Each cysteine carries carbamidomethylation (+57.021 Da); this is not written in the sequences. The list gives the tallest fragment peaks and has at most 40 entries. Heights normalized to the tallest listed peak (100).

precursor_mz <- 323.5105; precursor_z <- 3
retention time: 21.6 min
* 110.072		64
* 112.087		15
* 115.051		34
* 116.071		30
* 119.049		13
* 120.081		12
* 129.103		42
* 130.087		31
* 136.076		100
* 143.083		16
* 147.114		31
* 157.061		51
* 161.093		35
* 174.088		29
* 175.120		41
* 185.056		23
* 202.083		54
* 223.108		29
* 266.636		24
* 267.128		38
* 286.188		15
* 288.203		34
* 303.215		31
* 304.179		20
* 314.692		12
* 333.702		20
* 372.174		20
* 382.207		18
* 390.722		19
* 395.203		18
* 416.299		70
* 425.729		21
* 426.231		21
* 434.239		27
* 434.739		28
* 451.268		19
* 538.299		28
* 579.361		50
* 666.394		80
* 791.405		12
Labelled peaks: 147.114 y1; 303.215 y2; 416.299 y3; 579.361 y4; 666.394 y5; 333.702 y5(2+); 390.722 y6(2+); 434.239 y7(2+); 129.103 y1-H2O; 130.087 y1-NH3; 286.188 y2-NH3; 382.207 y6-NH3(2+); 425.729 y7-NH3(2+); 161.093 a2; 174.088 int SN-CO; 202.083 int SN; 112.087 R-NH3 immonium; 136.076 Y immonium; 426.231 y7-NH3(2+) isotope; 434.739 y7(2+) isotope
Possible sequences:
#1 TSNSYLRK (prob. 0.99)
Formula: C41H69N13O14 | Monoisotopic mass: 967.5087 Da | Share of listed intensity explained: 58% | Protein match: AP-1 complex subunit gamma-1 (AP1G1, O43747) | Precursor neutral mass: 967.510 Da

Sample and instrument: This one is from Homo sapiens. Conditions of this sample: material: cells; extract: HLA class I bound peptides (immunoprecipitation); fraction: SCX fraction 2. The spectra were recorded with HCD fragmentation.